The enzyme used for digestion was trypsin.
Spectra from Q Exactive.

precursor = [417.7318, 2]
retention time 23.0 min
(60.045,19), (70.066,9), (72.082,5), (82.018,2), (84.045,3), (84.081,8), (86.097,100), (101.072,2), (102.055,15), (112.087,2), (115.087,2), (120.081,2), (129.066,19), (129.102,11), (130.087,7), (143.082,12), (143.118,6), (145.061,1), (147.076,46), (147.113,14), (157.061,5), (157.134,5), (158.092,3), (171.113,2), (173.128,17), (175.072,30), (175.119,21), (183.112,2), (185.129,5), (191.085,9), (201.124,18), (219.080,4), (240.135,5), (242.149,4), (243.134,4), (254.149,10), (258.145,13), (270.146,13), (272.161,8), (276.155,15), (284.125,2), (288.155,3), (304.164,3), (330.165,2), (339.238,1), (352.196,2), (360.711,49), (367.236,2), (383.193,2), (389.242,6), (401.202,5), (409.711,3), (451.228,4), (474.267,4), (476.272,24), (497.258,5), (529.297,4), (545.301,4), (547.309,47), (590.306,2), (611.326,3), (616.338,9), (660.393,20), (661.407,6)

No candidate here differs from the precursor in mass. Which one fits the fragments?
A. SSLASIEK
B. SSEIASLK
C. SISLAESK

A, peptide SSLASIEK.

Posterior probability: 0.99
Ion assignments:
a1 60.045
imm E-H2O 84.045
imm K-NH3 84.081
imm L/I 86.097
imm E 102.055
y1-H2O 129.102
y1-NH3 130.087
a2 147.076
y1 147.113
b2-H2O 157.061
int LA-CO 157.134
int SL-CO 173.128
b2 175.072
int SL-H2O 183.112
int LA 185.129
int SL 201.124
int IE 243.134
int SLA-H2O 254.149
y2-H2O 258.145
b3-H2O 270.146
int SLA 272.161
y2 276.155
b3 288.155
int SIE 330.165
y3 389.242
int ASIE 401.202
y4 476.272
y5-H2O 529.297
y5 547.309
y6 660.393